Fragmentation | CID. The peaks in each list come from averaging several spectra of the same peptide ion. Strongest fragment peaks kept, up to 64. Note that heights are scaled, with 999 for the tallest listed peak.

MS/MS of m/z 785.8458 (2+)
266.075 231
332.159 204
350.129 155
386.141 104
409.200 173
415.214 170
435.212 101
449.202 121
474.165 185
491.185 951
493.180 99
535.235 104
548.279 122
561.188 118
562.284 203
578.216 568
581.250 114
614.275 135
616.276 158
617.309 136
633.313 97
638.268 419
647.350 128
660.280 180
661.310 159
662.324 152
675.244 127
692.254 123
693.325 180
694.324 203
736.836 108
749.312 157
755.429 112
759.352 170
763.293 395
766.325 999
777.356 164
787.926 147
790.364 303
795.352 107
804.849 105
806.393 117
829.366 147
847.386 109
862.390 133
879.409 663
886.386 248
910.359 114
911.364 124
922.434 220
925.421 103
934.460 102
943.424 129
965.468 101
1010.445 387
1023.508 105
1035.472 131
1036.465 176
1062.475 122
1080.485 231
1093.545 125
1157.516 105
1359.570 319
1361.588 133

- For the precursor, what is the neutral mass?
  Computed: 1569.677 Da. Method: (m/z − 1.00728) × 2.

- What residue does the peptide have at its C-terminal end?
  S, serine.

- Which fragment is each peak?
  - 266.08: y2
- 491.19: y4
- 578.22: y5
- 692.25: y6
- 763.29: y7
- 910.36: y8
- 332.16: b3
- 661.31: b6
- 879.41: b8
- 1080.49: b10
- 561.19: y5-NH3
- 790.36: b7-H2O
- 1062.48: b10-H2O
- 633.31: a6
- 386.14: internal PQC[+57.0215]
- 911.36: y8 M+1

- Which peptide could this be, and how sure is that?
  SFPIDTFANSPQC[+57.0215]S, confident